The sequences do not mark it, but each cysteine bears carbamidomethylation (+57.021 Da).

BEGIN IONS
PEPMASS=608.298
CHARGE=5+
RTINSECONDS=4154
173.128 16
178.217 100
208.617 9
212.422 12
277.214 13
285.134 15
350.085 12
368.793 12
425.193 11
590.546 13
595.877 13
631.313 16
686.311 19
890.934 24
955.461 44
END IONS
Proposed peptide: FHAIGCLETVEGEK[+114.0429]QQEHEVQWLR (weak)
Measured neutral mass: 3036.454 Da
Annotation:
890.934	y13^2+
955.461	y14^2+
285.134	b2
686.311	b6

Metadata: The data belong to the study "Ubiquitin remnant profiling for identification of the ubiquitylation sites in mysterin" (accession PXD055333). In terms of species, the sample is from Homo sapiens. For digestion, trypsin was used. Fragment spectra were generated by HCD and measured on Orbitrap Fusion Lumos.